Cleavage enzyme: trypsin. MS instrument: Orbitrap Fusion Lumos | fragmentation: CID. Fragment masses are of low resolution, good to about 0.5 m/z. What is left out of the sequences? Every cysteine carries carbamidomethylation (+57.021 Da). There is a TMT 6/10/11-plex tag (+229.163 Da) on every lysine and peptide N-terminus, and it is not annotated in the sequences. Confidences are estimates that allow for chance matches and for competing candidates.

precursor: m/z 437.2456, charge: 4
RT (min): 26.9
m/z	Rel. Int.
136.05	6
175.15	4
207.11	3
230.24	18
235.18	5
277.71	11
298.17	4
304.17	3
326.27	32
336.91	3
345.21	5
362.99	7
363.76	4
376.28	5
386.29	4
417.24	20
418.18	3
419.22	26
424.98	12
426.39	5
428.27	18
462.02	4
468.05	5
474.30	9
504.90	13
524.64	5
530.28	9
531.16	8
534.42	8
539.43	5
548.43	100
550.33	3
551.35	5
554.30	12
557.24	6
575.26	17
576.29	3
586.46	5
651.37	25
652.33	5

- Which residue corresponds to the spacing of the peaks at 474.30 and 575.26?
  Difference 100.96, in line with threonine (T) (residue mass 101.05).

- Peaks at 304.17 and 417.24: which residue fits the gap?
  For a gap of 113.07, the match is leucine or isoleucine (L/I), with residue mass 113.08.

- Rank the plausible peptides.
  {"DETYKPHLER": "secure, 99%"}

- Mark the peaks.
  136.05: imm. Y | 175.15: y_1 | 277.71: y_4++ | 304.17: y_2 | 326.27: y_5++ | 345.21: b_1 | 417.24: y_3 | 418.18: y_3 isotope | 424.98: y_8+++ | 474.30: b_2 | 504.90: y_6++ | 548.43: b_5++ | 554.30: y_4 | 557.24: b_3-H2O | 575.26: b_3 | 576.29: b_3 isotope | 586.46: y_7++ | 651.37: y_5 | 652.33: y_5 isotope